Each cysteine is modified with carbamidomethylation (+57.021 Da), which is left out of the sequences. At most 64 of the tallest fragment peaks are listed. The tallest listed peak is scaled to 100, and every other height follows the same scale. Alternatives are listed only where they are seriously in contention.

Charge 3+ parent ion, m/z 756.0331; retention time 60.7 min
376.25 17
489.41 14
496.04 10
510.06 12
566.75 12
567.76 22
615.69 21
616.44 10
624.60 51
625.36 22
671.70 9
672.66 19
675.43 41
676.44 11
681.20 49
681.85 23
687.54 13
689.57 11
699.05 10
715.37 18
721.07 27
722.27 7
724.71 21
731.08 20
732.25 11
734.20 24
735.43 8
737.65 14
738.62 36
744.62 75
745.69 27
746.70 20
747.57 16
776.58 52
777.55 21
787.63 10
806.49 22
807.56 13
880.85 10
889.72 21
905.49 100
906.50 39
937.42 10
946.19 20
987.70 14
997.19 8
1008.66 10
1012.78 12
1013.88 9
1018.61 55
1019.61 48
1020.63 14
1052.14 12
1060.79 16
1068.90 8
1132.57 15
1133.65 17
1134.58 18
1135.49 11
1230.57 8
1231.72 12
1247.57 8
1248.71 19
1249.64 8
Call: YEDREIVINNNETGEITQK picked at isotope +1, probability 0.85; alternatively EPSFMEGIKNLNLEDCIEK, probability 0.10
Another sequence also explains some of the peaks.
Elemental formula: C95H153N27O37
Explained intensity: 37%
Bond coverage: 7 of 18
Observed mass: 2265.077 Da (M+1 peak)
Residues whose order the peaks leave open: Y1-I6, V7-I8, N10-E12, G14-E15, T17-K19
Assigned peaks, taking the likeliest candidate: y3 (376.25), y4 (489.41), y6 (675.43), y7 (776.58), y10 (1133.65), y11 (1247.57), y11++ (624.60), b6 (806.49), b8 (1018.61), b9 (1132.57), y11-NH3 (1230.57), y12++ or b11++ (681.20), b7 or y8 (905.49), y6 M+1 (676.44), y7 M+1 (777.55), b6 M+1 (807.56)

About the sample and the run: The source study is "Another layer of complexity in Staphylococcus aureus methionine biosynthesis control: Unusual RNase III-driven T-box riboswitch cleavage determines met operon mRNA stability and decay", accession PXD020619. The sample under study is from Staphylococcus aureus subsp. aureus str. Newman. Sample conditions: strain: Newman; material: cells; medium: chemically defined medium without methionine; treatment: methionine addition after methionine deprivation; dose: 10 mM methionine; time: 60 min after methionine addition; method: Orbitrap Elite, label-free. The peptides result from digestion with trypsin. The fragments were produced by CID. MS2 resolution: low (0.5 m/z tolerance).